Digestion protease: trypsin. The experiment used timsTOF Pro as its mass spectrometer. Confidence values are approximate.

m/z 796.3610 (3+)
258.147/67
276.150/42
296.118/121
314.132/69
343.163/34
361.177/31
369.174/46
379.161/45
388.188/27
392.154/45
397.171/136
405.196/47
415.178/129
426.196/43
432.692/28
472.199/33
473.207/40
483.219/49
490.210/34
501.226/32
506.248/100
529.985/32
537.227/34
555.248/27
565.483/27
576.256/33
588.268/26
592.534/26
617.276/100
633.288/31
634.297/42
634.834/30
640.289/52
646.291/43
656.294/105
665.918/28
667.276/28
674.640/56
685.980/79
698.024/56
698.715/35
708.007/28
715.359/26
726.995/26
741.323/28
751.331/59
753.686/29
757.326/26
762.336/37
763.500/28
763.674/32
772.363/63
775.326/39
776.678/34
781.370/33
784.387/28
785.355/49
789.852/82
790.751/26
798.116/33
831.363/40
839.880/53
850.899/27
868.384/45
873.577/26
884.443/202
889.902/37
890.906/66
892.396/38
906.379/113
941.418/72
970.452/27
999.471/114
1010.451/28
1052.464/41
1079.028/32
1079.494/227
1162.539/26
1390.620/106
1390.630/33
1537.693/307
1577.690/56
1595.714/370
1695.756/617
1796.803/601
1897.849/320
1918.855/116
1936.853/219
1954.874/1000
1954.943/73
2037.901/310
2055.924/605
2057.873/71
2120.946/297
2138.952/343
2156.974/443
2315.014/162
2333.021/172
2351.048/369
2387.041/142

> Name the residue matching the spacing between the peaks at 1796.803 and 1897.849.
Difference 101.046, in line with threonine (T) (residue mass 101.048).

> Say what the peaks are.
* 1954.874 = y17
* 1695.756 = y14
* 2055.924 = y18
* 1796.803 = y15
* 2156.974 = y19
* 2138.952 = y19-H2O
* 1897.849 = y16
* 2037.901 = y18-H2O
* 1537.693 = y12
* 1936.853 = y17-H2O
* 884.443 = y7
* 415.178 = b4-H2O
* 999.471 = y8
* 1390.620 = y11
* 617.276 = y5-NH3
* 506.248 = y4
* 685.980 = y18^3+
* 941.418 = b17^2+
* 314.132 = b3-H2O
* 258.147 = y2-H2O
* 1577.690 = y13-NH3
* 405.196 = y3
* 392.154 = internal-NNY
* 868.384 = b16-H2O^2+
* 634.297 = y5
* 889.902 = y15-H2O^2+
* 490.210 = b5
* 472.199 = b5-H2O
* 1162.539 = y9

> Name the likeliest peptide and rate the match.
ETTTGTTTGFNNYDLHQTEEK (confident, 99%)